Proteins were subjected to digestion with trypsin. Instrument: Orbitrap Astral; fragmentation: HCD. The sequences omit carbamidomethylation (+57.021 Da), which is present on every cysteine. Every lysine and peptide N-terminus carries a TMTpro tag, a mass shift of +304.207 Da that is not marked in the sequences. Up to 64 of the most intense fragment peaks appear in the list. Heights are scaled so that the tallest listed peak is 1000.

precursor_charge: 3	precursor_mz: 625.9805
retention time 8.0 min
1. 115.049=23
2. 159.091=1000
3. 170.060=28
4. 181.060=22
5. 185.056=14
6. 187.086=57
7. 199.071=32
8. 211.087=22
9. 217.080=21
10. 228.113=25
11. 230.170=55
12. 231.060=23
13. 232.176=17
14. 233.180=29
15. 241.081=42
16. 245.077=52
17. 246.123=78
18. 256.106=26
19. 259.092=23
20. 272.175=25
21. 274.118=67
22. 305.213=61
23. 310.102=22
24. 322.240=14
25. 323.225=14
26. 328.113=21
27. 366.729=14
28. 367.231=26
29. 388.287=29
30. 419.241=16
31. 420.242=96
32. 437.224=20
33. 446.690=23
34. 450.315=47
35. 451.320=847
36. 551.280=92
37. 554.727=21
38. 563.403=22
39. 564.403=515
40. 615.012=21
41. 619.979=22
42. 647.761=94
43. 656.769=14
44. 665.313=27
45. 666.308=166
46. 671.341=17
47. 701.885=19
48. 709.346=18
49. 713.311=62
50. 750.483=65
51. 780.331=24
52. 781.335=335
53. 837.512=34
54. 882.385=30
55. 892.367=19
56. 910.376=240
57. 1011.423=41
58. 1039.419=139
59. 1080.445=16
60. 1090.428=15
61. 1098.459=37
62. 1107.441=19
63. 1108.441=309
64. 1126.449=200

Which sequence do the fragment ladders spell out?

The precursor at m/z 625.9805, charge 3+, has a neutral mass of 1874.920 Da.

y ions read from the C-terminal end; the starting point is water plus a proton (19.018):
y1 451.320: +432.302 = K(+304.21)
y2 564.403: +113.083 = L/I
y3 750.483: +186.080 = W
y4 837.512: +87.029 = S
From the end of the y ladder to the whole peptide (MH+): 1038.41 = a gap that this step does not resolve

In the b series, reading runs from the N-terminus and begins at a proton (1.007):
b1 420.242: +419.235 = D with the terminal +304.21
b2 551.280: +131.038 = M
b3 666.308: +115.028 = D
b4 781.335: +115.027 = D
b5 910.376: +129.041 = E
b6 1039.419: +129.043 = E
b7 1126.449: +87.030 = S
From the last b ion to the whole peptide (MH+ - H2O): 731.47 = a gap that this step does not resolve

DMDDEESWIK matches; calculated mass 1874.922 Da. Caveat: nothing in these steps tells L from I.

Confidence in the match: very strong
Identified fragments:
m/z 159.091: immonium W
m/z 451.320: y1
m/z 564.403: y2
m/z 781.335: b4
m/z 1108.441: b7-18
m/z 910.376: b5
m/z 1126.449: b7
m/z 666.308: b3
m/z 1039.419: b6
m/z 420.242: b1
m/z 551.280: b2
m/z 246.123: int. SW-28
m/z 274.118: int. SW
m/z 750.483: y3
m/z 305.213: tag ion
m/z 245.077: int. DE
m/z 241.081: int. EE-18
m/z 1011.423: a6
m/z 1098.459: a7
m/z 837.512: y4
m/z 199.071: int. ES-18
m/z 882.385: a5
m/z 367.231: y3-17^2
m/z 256.106: int. SW-18
m/z 259.092: int. EE
m/z 231.060: int. DD
m/z 619.979: precursor-18^3
m/z 217.080: int. ES
m/z 892.367: b5-18